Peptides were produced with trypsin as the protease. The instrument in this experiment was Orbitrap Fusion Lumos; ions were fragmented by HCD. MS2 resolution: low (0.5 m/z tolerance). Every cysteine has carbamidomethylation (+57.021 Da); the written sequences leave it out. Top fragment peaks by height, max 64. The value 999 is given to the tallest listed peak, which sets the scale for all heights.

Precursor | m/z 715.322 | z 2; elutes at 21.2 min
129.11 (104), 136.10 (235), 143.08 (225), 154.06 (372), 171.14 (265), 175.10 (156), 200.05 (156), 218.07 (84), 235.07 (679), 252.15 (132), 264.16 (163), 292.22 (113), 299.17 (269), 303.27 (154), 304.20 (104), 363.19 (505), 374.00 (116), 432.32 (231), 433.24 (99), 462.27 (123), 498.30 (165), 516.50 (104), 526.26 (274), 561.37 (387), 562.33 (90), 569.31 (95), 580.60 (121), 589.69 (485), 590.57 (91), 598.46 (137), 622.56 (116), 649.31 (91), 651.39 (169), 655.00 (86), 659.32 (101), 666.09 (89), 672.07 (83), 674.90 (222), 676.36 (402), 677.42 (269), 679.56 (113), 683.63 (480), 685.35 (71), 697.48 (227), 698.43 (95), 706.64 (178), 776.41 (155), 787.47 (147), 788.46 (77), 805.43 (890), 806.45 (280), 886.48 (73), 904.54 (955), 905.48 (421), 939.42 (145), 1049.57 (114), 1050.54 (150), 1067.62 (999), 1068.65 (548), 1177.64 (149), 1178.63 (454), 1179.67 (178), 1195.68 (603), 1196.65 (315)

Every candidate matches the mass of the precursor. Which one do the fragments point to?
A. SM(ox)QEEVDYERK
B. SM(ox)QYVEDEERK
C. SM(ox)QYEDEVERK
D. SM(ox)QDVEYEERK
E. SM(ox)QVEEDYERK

Answer: B

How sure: firm, 99%
Assigned peaks: 129.11 [y_1-H2O+], 136.10 [immonium Y], 235.07 [b_2+], 303.27 [y_2+], 363.19 [b_3+], 432.32 [y_3+], 498.30 [a_4+], 526.26 [b_4+], 561.37 [y_4+], 562.33 [y_4+ M+1], 598.46 [y_9++], 659.32 [y_5-NH3+], 672.07 [y_10++], 676.36 [y_5+], 706.64 [precursor-H2O++], 805.43 [y_6+], 806.45 [y_6+ M+1], 886.48 [y_7-H2O+], 904.54 [y_7+], 905.48 [y_7+ M+1], 1049.57 [y_8-H2O+], 1050.54 [y_8-NH3+], 1067.62 [y_8+], 1068.65 [y_8+ M+1], 1177.64 [y_9-H2O+], 1178.63 [y_9-NH3+], 1179.67 [y_9-NH3+ M+1], 1195.68 [y_9+], 1196.65 [y_9+ M+1]